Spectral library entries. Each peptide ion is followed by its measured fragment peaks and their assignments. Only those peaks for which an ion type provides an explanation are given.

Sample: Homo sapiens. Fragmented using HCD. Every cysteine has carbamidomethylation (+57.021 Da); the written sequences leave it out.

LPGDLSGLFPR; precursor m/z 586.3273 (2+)
```text
120.081, 27 Imm-F
127.086, 7 internal PG-CO
155.081, 21 internal PG
171.112, 6 internal GL
175.119, 10 y1
183.113, 2 internal LS-H2O
183.149, 31 a2
201.123, 7 internal LS
211.144, 14 b2
229.117, 3 internal DL
255.145, 12 y2-NH3
258.145, 3 internal LSG
268.164, 3 b3
270.108, 68 internal PGD
272.171, 20 y2
355.196, 26 a4
371.228, 1 internal LSGL
383.191, 29 b4
402.214, 2 y3-NH3
419.239, 17 y3
468.280, 5 a5
470.222, 7 internal PGDLS
496.276, 2 b5
520.779, 11 y10-H2O 2+
529.784, 100 y10 2+
532.324, 6 y4
589.344, 36 y5
612.334, 3 a7
640.332, 4 b7
658.363, 2 y6-H2O
676.376, 75 y6
789.460, 39 y7
904.487, 25 y8
943.496, 4 y9-H2O
961.507, 89 y9
1058.561, 25 y10
```
Chance of being right: 0.99

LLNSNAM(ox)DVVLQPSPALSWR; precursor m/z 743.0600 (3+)
```text
141.102, 2 internal PA-CO
157.097, 7 internal PS-CO
159.091, 3 Imm-W
169.097, 4 internal PA
173.128, 3 internal LS-CO
175.119, 9 y1
185.092, 10 internal PS
185.165, 5 internal VL-CO
199.180, 11 a2
201.123, 4 internal LS
202.081, 2 internal NS
213.159, 5 internal VL
227.175, 10 b2
228.134, 2 internal LN
242.149, 15 internal LQ
341.217, 5 b3
353.180, 2 internal PSPA
361.197, 2 y2
365.205, 18 y6 2+
408.719, 2 y7 2+
448.230, 6 y3
457.247, 7 y8 2+
512.270, 6 y9-H2O 2+
561.311, 6 y4
596.305, 2 b6-NH3
613.329, 2 b6
632.352, 4 y5
729.403, 26 y6
760.369, 2 b7
816.437, 8 y7
858.357, 3 b8-NH3
875.393, 13 b8
895.482, 5 y8-H2O
896.465, 3 y8-NH3
913.487, 100 y8
956.457, 3 b9-H2O
957.435, 8 b9-NH3
974.461, 10 b9
1023.536, 3 y9-H2O
1024.521, 8 y9-NH3
1041.545, 10 y9
1055.520, 2 b10-H2O
1056.505, 6 b10-NH3
1073.528, 8 b10
1137.609, 2 y10-NH3
1154.628, 7 y10
1236.668, 2 y11-NH3
```
Chance of being right: 0.99

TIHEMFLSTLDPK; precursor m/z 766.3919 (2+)
```text
110.072, 42 Imm-H
120.081, 18 Imm-F
129.102, 24 y1-H2O
130.086, 10 y1-NH3
147.113, 22 y1
173.129, 2 internal LS-CO
183.113, 2 internal LS-H2O
187.144, 19 a2
197.129, 2 b2-H2O
201.123, 3 internal LS
215.139, 5 b2
226.155, 14 y2-H2O
239.114, 5 internal HE-CO
244.165, 100 y2
249.099, 2 internal HE-H2O
251.150, 2 internal IH
261.157, 5 internal FL
267.108, 16 internal HE
334.186, 4 b3-H2O
352.197, 25 b3
359.192, 6 y3
380.137, 2 internal HEM-H2O
398.150, 2 internal HEM
481.241, 17 b4
612.278, 10 b5
659.329, 34 y11 2+
759.346, 10 b6
920.512, 10 y8
959.466, 5 b8
1051.548, 17 y9
1180.588, 16 y10
1288.625, 10 b11
```
Chance of being right: 0.99

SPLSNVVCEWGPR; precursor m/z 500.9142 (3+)
```text
133.043, 48 Imm-C(cam)
157.097, 9 a2
159.091, 46 Imm-W
173.129, 10 internal LS-CO
175.119, 29 y1
183.149, 9 internal PL-CO
185.091, 19 b2
201.124, 14 internal LS
202.083, 4 internal SN
211.143, 5 internal PL
249.626, 4 y4-NH3 2+
255.145, 11 y2-NH3
262.085, 8 internal CE-CO
272.172, 13 y2
280.167, 8 b3-H2O
283.140, 4 internal SNV-H2O
290.079, 18 internal CE
298.176, 13 b3
301.150, 4 internal SNV
312.167, 12 y3-NH3
329.192, 57 y3
367.197, 5 b4-H2O
393.673, 5 y6-H2O 2+
402.678, 4 y6 2+
412.219, 5 internal PLSN
481.241, 13 b5-H2O
498.246, 8 y4-NH3
499.250, 28 b5
511.290, 4 internal PLSNV
515.272, 68 y4
570.328, 16 a6
580.310, 10 b6-H2O
581.293, 16 b6-NH3
598.321, 47 b6
626.304, 5 y5-H2O
644.319, 37 y5
697.394, 5 b7
787.323, 5 y6-NH3
804.343, 100 y6
903.406, 6 y7
```
Chance of being right: 0.99

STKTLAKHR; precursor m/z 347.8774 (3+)
```text
110.072, 35 Imm-H
156.592, 45 y2 2+
161.092, 46 a2
175.118, 98 y1
187.144, 32 internal TL-CO
189.086, 13 b2
197.129, 32 internal TL-H2O
215.138, 17 internal TL
230.149, 14 internal TK
312.179, 100 y2
318.867, 18 y8 3+
341.874, 11 precursor-H2O 3+
363.225, 71 y6 2+
418.761, 14 y7-NH3 2+
427.270, 81 y7 2+
440.273, 62 y3
477.794, 41 y8 2+
511.311, 85 y4
624.392, 43 y5
725.443, 86 y6
```
Chance of being right: 0.99